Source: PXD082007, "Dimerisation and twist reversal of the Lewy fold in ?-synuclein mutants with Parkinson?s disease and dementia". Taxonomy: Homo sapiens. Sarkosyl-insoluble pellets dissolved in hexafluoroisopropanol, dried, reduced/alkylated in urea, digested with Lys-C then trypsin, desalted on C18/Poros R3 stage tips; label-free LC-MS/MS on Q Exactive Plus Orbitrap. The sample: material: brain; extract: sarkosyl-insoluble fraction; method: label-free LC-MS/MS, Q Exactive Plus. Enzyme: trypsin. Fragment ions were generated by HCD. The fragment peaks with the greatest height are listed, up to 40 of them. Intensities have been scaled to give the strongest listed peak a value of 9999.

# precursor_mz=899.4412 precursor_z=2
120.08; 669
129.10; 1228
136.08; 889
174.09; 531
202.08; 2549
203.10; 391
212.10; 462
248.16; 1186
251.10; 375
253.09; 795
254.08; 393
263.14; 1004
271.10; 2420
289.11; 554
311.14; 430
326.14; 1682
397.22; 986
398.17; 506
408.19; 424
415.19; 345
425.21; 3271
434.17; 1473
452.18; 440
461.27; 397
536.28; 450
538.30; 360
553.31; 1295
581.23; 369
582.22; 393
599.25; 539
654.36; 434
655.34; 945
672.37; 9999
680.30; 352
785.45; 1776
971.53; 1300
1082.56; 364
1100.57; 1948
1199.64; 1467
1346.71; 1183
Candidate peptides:
- NSSYFVEWIPNNVKT 99%
Elemental formula: C83H120N20O25
Calculated mass: 1796.8733 Da
Error: -3.1 ppm
Matched intensity: 87%
Precursor neutral mass: 1796.868 Da
Cleavage: one end was not made by the enzyme
Residues the ladder does not order: N1-S2, P10-N11, N12-V13, K14-T15
Ions assigned: 248.16 y2 | 461.27 y4 | 672.37 y6 | 785.45 y7 | 971.53 y8 | 1100.57 y9 | 1199.64 y10 | 1346.71 y11 | 202.08 b2 | 289.11 b3 | 452.18 b4 | 599.25 b5 | 654.36 y6-H2O | 655.34 y6-NH3 | 1082.56 y9-H2O | 271.10 b3-H2O | 434.17 b4-H2O | 581.23 b5-H2O | 582.22 b5-NH3 | 680.30 b6-H2O | 174.09 a2 | 212.10 int(PN) | 251.10 int(SY) | 311.14 int(YF) | 326.14 int(PNN) | 398.17 int(SYF) | 415.19 int(VEW) | 425.21 int(PNNV) | 553.31 int(PNNVK) | 120.08 immonium F | 136.08 immonium Y